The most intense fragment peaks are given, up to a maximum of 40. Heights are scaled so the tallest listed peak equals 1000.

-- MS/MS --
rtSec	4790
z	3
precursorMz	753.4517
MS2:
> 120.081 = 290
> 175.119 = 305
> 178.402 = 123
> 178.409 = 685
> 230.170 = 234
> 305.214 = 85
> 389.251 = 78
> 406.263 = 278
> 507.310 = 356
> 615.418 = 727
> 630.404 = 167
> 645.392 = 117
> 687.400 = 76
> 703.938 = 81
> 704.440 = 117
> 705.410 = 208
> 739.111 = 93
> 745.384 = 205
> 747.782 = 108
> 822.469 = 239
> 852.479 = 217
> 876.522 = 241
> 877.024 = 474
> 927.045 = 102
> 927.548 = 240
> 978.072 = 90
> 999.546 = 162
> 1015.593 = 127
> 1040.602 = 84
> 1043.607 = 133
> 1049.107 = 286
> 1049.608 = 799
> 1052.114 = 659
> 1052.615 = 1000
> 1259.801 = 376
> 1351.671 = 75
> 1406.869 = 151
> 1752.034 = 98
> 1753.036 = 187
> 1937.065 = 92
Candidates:
#1 (+304.21)-TTPTFFPK(+304.21)DILTLR - 0.99
PTMs: a TMTpro tag on the N-terminus and a TMTpro tag on K8
Chemical formula: C94[13C]14H174N20[15N]4O27
Theoretical neutral mass: 2257.3331 Da
Precursor mass error: +0.1 ppm
Share of listed intensity explained: 52%
Bonds covered: 8 of 13
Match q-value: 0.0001
Protein: Lysosomal alpha-glucosidase (GAA, P10253)
Residues: 155-168
Ions assigned:
ion	m/z
y5	615.418
y12 2+ isotope	877.024
y8	1259.801
b2	507.310
y1	175.119
imm(F)	120.081
b1	406.263
y12 2+	876.522
b9 2+	822.469
b5	852.479
b4	705.410
y12 isotope	1753.036
y8 2+	630.404
b6	999.546
y9	1406.869
internal-PK(+304.21)D	645.392
y9 2+ isotope	704.440
p-NH3 3+	747.782
y13 2+	927.045
y12	1752.034
cleaved tag	305.214
y9 2+	703.938
y3	389.251
b4-H2O	687.400

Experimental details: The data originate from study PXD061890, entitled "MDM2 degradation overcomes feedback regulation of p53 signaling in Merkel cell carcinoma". Source organism: Homo sapiens. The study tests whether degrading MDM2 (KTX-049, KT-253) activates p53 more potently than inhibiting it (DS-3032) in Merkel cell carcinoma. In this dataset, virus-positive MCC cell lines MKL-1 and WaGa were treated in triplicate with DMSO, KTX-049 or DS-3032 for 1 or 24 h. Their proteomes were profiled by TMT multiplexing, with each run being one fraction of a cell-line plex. Enzymatic digestion was performed using trypsin. The instrument in this experiment was Orbitrap Fusion Lumos; ions were fragmented by HCD.